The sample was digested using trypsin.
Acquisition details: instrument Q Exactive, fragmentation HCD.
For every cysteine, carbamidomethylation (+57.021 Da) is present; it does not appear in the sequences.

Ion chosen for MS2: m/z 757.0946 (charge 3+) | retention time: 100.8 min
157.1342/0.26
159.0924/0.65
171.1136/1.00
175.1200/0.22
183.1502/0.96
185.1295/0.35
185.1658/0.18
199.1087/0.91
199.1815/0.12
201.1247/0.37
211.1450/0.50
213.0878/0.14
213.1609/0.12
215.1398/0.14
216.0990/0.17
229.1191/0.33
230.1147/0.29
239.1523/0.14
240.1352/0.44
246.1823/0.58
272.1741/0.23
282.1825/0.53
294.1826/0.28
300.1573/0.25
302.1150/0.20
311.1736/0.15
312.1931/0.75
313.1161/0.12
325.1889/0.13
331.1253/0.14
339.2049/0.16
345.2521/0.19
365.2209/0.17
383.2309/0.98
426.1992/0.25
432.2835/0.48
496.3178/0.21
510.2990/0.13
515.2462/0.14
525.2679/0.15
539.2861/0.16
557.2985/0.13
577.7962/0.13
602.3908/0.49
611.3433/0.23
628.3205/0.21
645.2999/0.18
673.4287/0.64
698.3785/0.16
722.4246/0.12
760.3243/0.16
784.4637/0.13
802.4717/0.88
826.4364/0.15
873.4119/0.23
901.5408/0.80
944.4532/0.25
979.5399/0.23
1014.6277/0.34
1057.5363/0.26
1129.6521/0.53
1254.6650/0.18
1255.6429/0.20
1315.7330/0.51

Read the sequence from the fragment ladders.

Precursor (3+) at m/z 757.0946: neutral mass 2268.262 Da.

Starting from water plus a proton (19.018), the y series reads from the C-terminus:
y2 246.1823: +227.1645 = a gap that could be K + V
y3 345.2521: +99.0698 = V
y4 432.2835: +87.0314 = S
y6 602.3908: +170.1073 = a gap that could be A + V, or G + L/I
y7 673.4287: +71.0379 = A
y8 802.4717: +129.0430 = E
y9 901.5408: +99.0691 = V
y10 1014.6277: +113.0869 = L/I
y11 1129.6521: +115.0244 = D
y12 1315.7330: +186.0809 = W
Remaining mass between the last y ion and MH+: 953.54 = an unread stretch

Reading from the N-terminal end, the b series starts at a proton (1.007):
b2 199.1087: +198.1014 = a gap that could be P + T
b3 312.1931: +113.0844 = L/I
b4 383.2309: +71.0378 = A
b5 496.3178: +113.0869 = L/I
b6 611.3433: +115.0255 = D
b7 698.3785: +87.0352 = S
b8 826.4364: +128.0579 = Q
b 1255.6429: +429.2065 = an unread stretch

Across the two ladders, b 826.4364 to the complement of y 1315.7330: 128.11 = K

These singly charged ions give only part of the sequence: (198.1014 Da)LALDSQKWDLVEA(170.1073 Da)SV(227.1645 Da). Read L as L or I.

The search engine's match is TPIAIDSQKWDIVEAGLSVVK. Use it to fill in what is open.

Gap 198.1014 -> TP (198.100)
Gap 170.1073 -> GL (170.106)
Gap 227.1645 -> VK (227.163)
The whole peptide comes to 2268.237 Da, against 2268.262 measured.

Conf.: 0.90
Fragment assignments: y2 at 246.1823; y3 at 345.2521; y4 at 432.2835; y6 at 602.3908; y7 at 673.4287; y8 at 802.4717; y9 at 901.5408; y10 at 1014.6277; y11 at 1129.6521; y12 at 1315.7330; y13^2 at 722.4246; y18^2 at 979.5399; b2 at 199.1087; b3 at 312.1931; b4 at 383.2309; b5 at 496.3178; b6 at 611.3433; b7 at 698.3785; b8 at 826.4364; b11 at 1255.6429; b11^2 at 628.3205; y8-18 at 784.4637; b3-18 at 294.1826; b4-18 at 365.2209; a2 at 171.1136; int(IA-28) at 157.1342; int(PI-28) at 183.1502; int(IA) at 185.1295; int(IV-28) at 185.1658; int(LS) at 201.1247; int(PI) at 211.1450; int(IV) at 213.1609; int(SQ) at 216.0990; int(ID) at 229.1191; int(PIA) at 282.1825; int(AID) at 300.1573; int(WD) at 302.1150; int(DSQ-18) at 313.1161; int(DSQ) at 331.1253; int(PIAID) at 510.2990; imm. W at 159.0924